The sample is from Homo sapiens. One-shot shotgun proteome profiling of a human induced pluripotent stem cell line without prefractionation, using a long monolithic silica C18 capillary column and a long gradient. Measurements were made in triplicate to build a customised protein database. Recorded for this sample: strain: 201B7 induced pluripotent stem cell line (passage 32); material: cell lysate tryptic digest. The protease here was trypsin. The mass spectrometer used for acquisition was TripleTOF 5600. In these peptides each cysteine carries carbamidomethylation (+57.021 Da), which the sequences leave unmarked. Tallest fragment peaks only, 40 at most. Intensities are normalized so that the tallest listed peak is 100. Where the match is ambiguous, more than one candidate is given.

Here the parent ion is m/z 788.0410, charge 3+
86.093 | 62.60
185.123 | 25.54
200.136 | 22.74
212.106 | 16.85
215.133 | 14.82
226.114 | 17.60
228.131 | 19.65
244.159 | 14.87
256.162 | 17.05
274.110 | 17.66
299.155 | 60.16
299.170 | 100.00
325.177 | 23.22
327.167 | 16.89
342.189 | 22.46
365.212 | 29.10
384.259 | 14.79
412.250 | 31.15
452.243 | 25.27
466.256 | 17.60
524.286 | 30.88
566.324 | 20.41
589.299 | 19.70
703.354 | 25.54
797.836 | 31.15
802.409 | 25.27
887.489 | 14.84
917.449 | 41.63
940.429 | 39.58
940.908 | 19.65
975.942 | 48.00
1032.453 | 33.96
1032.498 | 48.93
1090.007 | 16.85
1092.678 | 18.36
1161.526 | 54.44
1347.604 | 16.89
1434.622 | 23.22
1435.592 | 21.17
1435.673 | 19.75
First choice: LANLAATICSWEDDVNHSFAK (very high, 99%)
Modifications: only the fixed ones
Error: -2.0 ppm
Intensity explained: 50%
Cleavages seen: 13 of 20
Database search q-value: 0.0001
From protein: Anillin (ANLN, Q9NQW6)
Protein positions: 202-222
Organism: Homo sapiens
Neutral mass: 2361.101 Da
Fragment matches: 299.170 -> b3, 1161.526 -> y10, 1032.498 -> y18++, 975.942 -> y17++, 917.449 -> y8, 940.429 -> y16++, 412.250 -> b4, 797.836 -> y13++, 365.212 -> y3, 703.354 -> y6, 452.243 -> y4, 802.409 -> y7, 1434.622 -> y12, 589.299 -> y5, 1347.604 -> y11, 384.259 -> a4